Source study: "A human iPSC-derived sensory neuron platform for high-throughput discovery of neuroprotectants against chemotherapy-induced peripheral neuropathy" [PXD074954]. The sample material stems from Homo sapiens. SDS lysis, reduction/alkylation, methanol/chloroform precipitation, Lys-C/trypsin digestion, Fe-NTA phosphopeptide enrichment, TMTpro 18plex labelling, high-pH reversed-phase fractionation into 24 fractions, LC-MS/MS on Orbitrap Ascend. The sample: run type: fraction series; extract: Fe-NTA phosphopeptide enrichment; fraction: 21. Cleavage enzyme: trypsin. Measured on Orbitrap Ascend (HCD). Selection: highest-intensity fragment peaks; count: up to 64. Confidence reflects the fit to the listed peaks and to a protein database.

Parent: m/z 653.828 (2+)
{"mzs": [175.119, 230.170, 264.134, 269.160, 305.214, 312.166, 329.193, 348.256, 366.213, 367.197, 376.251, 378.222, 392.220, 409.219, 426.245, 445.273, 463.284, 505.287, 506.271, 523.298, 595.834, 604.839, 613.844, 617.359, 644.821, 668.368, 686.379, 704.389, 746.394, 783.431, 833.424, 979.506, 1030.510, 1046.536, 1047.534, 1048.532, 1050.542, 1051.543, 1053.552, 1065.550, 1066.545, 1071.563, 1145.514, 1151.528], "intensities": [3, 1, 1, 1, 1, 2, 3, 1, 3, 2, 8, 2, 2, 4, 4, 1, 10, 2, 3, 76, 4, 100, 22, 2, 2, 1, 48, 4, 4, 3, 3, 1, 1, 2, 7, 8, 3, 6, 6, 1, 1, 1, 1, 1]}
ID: (+304.21)-ASPGS(+79.97)PPPGR
Probability correct: 99%
Modified residues: a TMTpro tag on the N-terminus and phosphorylation on S5
Molecular formula: C47[13C]7H89N14[15N]2O19P
Calculated mass: 1305.6403 Da
Intensity explained: 76%
Backbone bonds with an ion: 7 of 9
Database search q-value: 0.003
Taxon: Homo sapiens
Precursor neutral mass: 1305.641 Da
Termini: one end was not made by the enzyme
Order taken from the database: P3-G4, P8-G9
Identified fragments:
- parent-H3PO4++, 604.839
- y5, 523.298
- b5-H3PO4, 686.379
- b2, 463.284
- b1, 376.251
- y8-H3PO4, 746.394
- y4-NH3, 409.219
- y4, 426.245
- y1, 175.119
- y9-H3PO4, 833.424
- y3, 329.193
- b6-H3PO4, 783.431
- y5-NH3, 506.271
- parent-H2O++, 644.821
- b4, 617.359
- y3-NH3, 312.166
- tag ion, 305.214
- b2-H2O, 445.273
- a1, 348.256